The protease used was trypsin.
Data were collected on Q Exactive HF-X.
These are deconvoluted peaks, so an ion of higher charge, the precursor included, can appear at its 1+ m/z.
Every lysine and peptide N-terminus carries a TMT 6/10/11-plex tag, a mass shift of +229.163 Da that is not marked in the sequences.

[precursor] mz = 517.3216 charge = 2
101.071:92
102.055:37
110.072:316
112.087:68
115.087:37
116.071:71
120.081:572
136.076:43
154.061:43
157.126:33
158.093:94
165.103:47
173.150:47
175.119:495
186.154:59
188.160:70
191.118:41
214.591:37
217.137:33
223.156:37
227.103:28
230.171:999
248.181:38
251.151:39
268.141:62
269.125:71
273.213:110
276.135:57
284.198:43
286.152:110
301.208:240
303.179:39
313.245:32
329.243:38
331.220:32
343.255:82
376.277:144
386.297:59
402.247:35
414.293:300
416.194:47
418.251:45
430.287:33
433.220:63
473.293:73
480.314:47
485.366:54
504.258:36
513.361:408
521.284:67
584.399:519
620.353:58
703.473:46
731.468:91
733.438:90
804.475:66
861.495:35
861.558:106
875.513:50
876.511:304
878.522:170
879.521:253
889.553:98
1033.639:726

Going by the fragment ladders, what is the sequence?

With a charge of 2+, the precursor at m/z 517.3216 amounts to 1032.629 Da as a neutral molecule.

y ions, from the C-terminus, starting at water plus a proton (19.018):
y1 175.119: +156.101 = R
y2 303.179: +128.060 = Q
y4 521.284: +218.105 = a gap consistent with A + F
y5 620.353: +99.069 = V
y6 733.438: +113.085 = L/I
Last y ion to whole peptide (MH+): 300.20 = A with the terminal +229.16

b ladder, starting at 1.007 for a proton, read from the N-terminus:
b1 301.208: +300.201 = A with the terminal +229.16
b2 414.293: +113.085 = L/I
b3 513.361: +99.068 = V
b4 584.399: +71.038 = A
b5 731.468: +147.069 = F
Delta mass, final b ion to full peptide (MH+ minus water): 284.16 = a gap consistent with Q + R

The matched peptide is ALVAFQR, calculated mass 1032.628 Da. Caveat: nothing in these steps tells L from I.

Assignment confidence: firm, 98%
Assignments:
Q immonium: 101.07
R-17 immonium: 112.09
F immonium: 120.08
y1-17: 158.09
y1: 175.12
whole tag: 230.17
a1: 273.21
internal-FQ: 276.14
internal-LVA: 284.20
y2-17: 286.15
b1: 301.21
y2: 303.18
a2: 386.30
b2: 414.29
y3-17: 433.22
a3: 485.37
y4-17: 504.26
b3: 513.36
y4: 521.28
b4: 584.40
y5: 620.35
a5: 703.47
b5: 731.47
y6: 733.44
precursor: 1033.64